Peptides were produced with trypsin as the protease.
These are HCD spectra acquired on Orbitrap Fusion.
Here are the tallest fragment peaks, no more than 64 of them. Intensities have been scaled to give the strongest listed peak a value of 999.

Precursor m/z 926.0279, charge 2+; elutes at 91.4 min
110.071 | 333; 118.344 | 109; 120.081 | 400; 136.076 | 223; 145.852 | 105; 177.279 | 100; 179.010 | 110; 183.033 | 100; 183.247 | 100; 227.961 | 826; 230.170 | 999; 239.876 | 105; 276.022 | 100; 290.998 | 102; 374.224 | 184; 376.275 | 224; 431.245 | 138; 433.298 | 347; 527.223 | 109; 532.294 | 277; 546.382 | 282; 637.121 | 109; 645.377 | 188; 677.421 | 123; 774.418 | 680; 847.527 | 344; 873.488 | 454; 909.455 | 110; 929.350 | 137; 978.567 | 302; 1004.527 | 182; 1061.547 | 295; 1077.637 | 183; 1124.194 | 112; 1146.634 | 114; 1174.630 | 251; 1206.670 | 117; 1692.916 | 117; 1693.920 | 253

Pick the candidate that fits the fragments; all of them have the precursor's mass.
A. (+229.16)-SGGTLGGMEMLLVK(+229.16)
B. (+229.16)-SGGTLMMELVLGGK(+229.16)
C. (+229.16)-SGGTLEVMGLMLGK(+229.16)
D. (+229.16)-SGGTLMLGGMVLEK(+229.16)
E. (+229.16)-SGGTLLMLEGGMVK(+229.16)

Candidate C, (+229.16)-SGGTLEVMGLMLGK(+229.16). b and y ion matches: 6 for A, 7 for B, 17 for C, 6 for D and 6 for E.

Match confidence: 99%
Ions assigned:
230.170  whole tag
374.224  b2+
376.275  y1+
431.245  b3+
433.298  y2+
532.294  b4+
546.382  y3+
645.377  b5+
677.421  y4+
774.418  b6+
847.527  y6+
873.488  b7+
978.567  y7+
1004.527  b8+
1061.547  b9+
1077.637  y8+
1146.634  a10+
1174.630  b10+
1206.670  y9+